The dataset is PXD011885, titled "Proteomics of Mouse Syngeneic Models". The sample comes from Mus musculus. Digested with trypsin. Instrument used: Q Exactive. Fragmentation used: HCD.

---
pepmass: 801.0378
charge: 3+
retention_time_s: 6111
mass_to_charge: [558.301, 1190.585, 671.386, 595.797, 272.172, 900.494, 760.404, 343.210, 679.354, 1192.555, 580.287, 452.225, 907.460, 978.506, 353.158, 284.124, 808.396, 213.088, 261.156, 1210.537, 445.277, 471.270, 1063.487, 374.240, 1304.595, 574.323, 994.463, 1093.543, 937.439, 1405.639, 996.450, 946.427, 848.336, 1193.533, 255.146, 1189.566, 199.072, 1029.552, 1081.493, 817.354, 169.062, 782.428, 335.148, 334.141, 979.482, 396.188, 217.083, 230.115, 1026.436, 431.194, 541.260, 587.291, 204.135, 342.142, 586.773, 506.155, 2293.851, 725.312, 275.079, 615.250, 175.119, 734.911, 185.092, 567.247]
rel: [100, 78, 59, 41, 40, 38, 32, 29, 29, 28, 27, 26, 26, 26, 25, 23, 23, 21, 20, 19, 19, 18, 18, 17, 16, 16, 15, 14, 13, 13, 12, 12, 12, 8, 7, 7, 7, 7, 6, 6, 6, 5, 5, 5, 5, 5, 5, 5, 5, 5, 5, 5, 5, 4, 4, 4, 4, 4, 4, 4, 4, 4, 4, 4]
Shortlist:
1) GTNC[Carbamidomethyl]VTSYLTDC[Carbamidomethyl]ETQLSQAPR, probability 99%
Molecular formula: C97H157N29O38S2 | Calculated monoisotopic mass: 2400.0686 Da | Cleavages seen: 10 of 20 | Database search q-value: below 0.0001 | From protein: Fatty-acid amide hydrolase 1 (Faah, O08914) | Protein's organism: Mus musculus | Order taken from the database: G1-L9, C12-E13, T14-Q15
Labelled peaks: {"y1": 175.119, "y2": 272.172, "y3": 343.210, "y4": 471.270, "y5": 558.301, "y6": 671.386, "y8": 900.494, "y10": 1189.566, "y11": 1304.595, "y12": 1405.639, "b9": 996.450, "y2-NH3": 255.146, "y10-NH3^2": 586.773, "int TDC[Carbamidomethyl]E": 506.155}